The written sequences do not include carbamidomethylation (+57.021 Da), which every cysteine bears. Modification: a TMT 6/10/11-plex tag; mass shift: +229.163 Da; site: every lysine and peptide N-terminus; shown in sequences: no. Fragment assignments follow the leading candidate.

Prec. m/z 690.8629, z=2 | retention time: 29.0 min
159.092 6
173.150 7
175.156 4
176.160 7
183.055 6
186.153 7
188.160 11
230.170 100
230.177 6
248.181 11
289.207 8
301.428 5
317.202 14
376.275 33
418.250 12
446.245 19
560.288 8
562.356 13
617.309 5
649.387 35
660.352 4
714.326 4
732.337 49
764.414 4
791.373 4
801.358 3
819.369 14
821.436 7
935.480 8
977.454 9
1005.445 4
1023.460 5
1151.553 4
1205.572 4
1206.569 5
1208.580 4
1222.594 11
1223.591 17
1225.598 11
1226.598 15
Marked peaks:
376.275,y1
562.356,y2
649.387,y3
764.414,y4
821.436,y5
935.480,y6
317.202,b1
446.245,b2
560.288,b3
617.309,b4
732.337,b5
819.369,b6
1005.445,b7
714.326,b5-18
801.358,b6-18
289.207,a1
418.250,a2
791.373,a6
977.454,a7
159.092,immonium W
230.170,cleaved tag
Peptide: SENGDSWK [very strong]
Mods: only the fixed ones
Elemental formula: C54[13C]8H95N13[15N]2O20
Intensity explained: 72%
Backbone bonds with an ion: 7 of 7
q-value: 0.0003
From protein: Ankyrin-2 (Ank2, Q8C8R3)
Observed mass: 1379.711 Da

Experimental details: Origin (species): Mus musculus. Enzyme used for proteolysis: trypsin. The measurements used Q Exactive HF as the mass spectrometer and HCD for fragmentation.